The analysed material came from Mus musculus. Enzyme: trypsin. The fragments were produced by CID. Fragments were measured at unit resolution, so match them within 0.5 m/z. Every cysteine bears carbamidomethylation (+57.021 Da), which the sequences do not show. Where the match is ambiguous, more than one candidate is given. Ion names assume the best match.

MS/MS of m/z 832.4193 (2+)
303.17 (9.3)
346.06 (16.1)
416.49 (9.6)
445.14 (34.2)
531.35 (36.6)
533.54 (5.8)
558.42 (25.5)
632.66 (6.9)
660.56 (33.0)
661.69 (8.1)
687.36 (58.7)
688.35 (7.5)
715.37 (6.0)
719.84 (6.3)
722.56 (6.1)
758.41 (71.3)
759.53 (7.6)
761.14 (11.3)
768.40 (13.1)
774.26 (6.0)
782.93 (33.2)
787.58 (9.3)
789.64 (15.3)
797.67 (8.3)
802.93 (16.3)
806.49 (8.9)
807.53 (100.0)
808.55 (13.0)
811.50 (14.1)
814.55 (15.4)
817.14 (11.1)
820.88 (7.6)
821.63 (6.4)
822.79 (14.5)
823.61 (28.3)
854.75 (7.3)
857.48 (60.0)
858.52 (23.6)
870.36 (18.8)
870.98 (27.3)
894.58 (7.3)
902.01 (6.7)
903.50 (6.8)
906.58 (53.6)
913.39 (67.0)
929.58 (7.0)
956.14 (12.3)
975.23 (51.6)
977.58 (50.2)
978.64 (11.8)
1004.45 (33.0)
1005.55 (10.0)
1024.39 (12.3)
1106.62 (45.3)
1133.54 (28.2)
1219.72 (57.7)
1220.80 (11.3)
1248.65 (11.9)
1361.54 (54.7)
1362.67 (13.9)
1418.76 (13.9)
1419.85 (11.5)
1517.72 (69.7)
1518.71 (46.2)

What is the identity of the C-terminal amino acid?
Lysine (K)

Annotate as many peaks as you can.
303.17: y3 +GVK; 416.49: y4 +L; 531.35: y5 +D; 807.53: y7 +FE; 906.58: y8 +V; 977.58: y9 +A; 1106.62: y10 +E; 1219.72: y11 +I; 782.93: y14(2+) +DMV; 346.06: b3 +(+27.99)-ADM; 445.14: b4 +V; 558.42: b5 +I; 687.36: b6 +E; 758.41: b7 +A; 857.48: b8 +V; 1004.45: b9 +F; 1133.54: b10 +E; 1248.65: b11 +D; 1361.54: b12 +L; 1418.76: b13 +G; 1517.72: b14 +V; 823.61: parent-18(2+); 688.35: b6 13C; 759.53: b7 13C; 808.55: y7 13C; 858.52: b8 13C; 978.64: y9 13C; 1005.55: b9 13C; 1220.80: y11 13C; 1362.67: b12 13C; 1419.85: b13 13C; 1518.71: b14 13C

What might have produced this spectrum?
{"(+27.99)-ADMVIEAVFEDLGVK": 0.90}

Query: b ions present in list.
b3, b4, b5, b6, b7, b8, b9, b10, b11, b12, b13 and b14.